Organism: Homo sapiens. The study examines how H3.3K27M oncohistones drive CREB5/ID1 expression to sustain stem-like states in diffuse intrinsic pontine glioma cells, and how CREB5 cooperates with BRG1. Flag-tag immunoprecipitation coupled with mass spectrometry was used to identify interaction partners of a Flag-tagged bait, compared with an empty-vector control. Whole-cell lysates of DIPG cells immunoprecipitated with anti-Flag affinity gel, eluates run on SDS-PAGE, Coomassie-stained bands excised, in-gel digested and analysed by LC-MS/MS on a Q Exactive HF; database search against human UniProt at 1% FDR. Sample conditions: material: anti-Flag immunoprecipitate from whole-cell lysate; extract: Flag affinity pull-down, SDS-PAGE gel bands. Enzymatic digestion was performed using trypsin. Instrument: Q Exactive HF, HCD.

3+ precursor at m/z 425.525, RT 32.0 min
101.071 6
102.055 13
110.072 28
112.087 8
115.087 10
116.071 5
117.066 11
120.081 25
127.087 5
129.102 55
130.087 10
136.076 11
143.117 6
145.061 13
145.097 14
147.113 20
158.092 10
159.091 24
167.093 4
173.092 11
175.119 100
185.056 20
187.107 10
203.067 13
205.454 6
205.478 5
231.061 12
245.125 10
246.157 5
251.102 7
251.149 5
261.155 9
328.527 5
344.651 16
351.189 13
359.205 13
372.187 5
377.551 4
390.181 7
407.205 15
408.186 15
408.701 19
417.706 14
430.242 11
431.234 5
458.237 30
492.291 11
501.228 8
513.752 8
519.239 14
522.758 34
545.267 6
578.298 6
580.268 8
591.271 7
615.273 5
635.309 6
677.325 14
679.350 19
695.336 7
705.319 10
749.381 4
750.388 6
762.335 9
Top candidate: DDEVDRDAPSR (0.99)
Chemical formula: C49H79N17O23
Share of listed intensity explained: 37%
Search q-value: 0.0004
Taxon: Homo sapiens
Order not fixed by the main ion series: P9-S10
Annotated peaks:
101.071 6 unknown
102.055 13 E immonium
110.072 28 unknown
112.087 8 R-NH3 immonium
115.087 10 unknown
116.071 5 unknown
117.066 11 unknown
120.081 25 unknown
127.087 5 unknown
129.102 55 unknown
130.087 10 unknown
136.076 11 unknown
143.117 6 unknown
145.061 13 unknown
145.097 14 unknown
147.113 20 unknown
158.092 10 y1-NH3
159.091 24 unknown
167.093 4 unknown
173.092 11 unknown
175.119 100 y1
185.056 20 unknown
187.107 10 unknown
203.067 13 a2
205.454 6 unknown
205.478 5 unknown
231.061 12 b2
245.125 10 y2-NH3
246.157 5 unknown
251.102 7 unknown
251.149 5 unknown
261.155 9 unknown
328.527 5 unknown
344.651 16 unknown
351.189 13 y6^2+
359.205 13 y3
372.187 5 unknown
377.551 4 unknown
390.181 7 unknown
407.205 15 unknown
408.186 15 unknown
408.701 19 y7^2+
417.706 14 unknown
430.242 11 y4
431.234 5 unknown
458.237 30 y8^2+
492.291 11 unknown
501.228 8 unknown
513.752 8 y9-H2O^2+
519.239 14 unknown
522.758 34 y9^2+
545.267 6 y5
578.298 6 unknown
580.268 8 y10^2+
591.271 7 unknown
615.273 5 unknown
635.309 6 unknown
677.325 14 unknown
679.350 19 unknown
695.336 7 unknown
705.319 10 unknown
749.381 4 unknown
750.388 6 unknown
762.335 9 unknown